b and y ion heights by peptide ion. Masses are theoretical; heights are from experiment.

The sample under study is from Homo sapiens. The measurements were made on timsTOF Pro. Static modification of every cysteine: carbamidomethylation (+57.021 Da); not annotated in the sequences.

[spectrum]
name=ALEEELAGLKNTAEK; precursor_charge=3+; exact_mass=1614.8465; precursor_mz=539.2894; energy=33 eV
| mz | Relative intensity | Annotation |
| --- | --- | --- |
| 651.849 | 999 | y12++ |
| 562.283 | 990 | y5 |
| 716.370 | 914 | y13++ |
| 803.462 | 768 | y7 |
| 690.378 | 751 | y6 |
| 931.521 | 751 | y9 |
| 860.484 | 563 | y8 |
| 448.240 | 427 | y4 |
| 1044.605 | 324 | y10 |
| 402.235 | 196 | y7++ |

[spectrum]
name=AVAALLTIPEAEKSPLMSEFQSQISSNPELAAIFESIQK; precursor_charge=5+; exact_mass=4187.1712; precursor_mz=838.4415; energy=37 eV
| mz | Relative intensity | Annotation |
| --- | --- | --- |
| 426.271 | 999 | b5 |
| 976.524 | 873 | b19++ |
| 1006.557 | 820 | y9 |
| 539.355 | 799 | b6 |
| 751.398 | 799 | y6 |
| 802.967 | 694 | b16++ |
| 604.330 | 662 | y5 |
| 935.520 | 620 | y8 |
| 640.403 | 558 | b7 |
| 753.487 | 515 | b8 |
| 1397.702 | 484 | y25++ |
| 1119.641 | 410 | y10 |
| 864.483 | 389 | y7 |
| 1292.634 | 116 | y23++ |

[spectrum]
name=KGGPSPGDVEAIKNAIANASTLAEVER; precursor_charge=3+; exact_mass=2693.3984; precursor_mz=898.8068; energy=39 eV
| mz | Relative intensity | Annotation |
| --- | --- | --- |
| 795.400 | 999 | b9 |
| 675.854 | 729 | b14++ |
| 711.373 | 571 | b15++ |
| 581.304 | 539 | b7 |
| 1108.563 | 484 | b12 |
| 1089.553 | 380 | y10 |
| 995.479 | 262 | b11 |

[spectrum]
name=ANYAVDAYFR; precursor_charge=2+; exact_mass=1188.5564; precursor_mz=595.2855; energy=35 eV
| mz | Relative intensity | Annotation |
| --- | --- | --- |
| 556.288 | 999 | y4 |
| 420.188 | 819 | b4 |
| 671.315 | 794 | y5 |
| 349.151 | 282 | b3 |
| 841.420 | 279 | y7 |
| 1004.484 | 258 | y8 |
| 770.383 | 254 | y6 |

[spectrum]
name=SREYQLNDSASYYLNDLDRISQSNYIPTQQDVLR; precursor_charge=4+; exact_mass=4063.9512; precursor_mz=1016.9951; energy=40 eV
| mz | Relative intensity | Annotation |
| --- | --- | --- |
| 956.516 | 999 | y8 |
| 1407.707 | 475 | y23++ |
| 1152.530 | 441 | b19++ |
| 478.762 | 403 | y8++ |
| 1360.133 | 384 | b23++ |
| 664.305 | 338 | b5 |
| 630.357 | 330 | y5 |
| 535.304 | 319 | y9++ |
| 1069.600 | 262 | y9 |
| 959.511 | 251 | y16++ |
| 1498.687 | 190 | b25++ |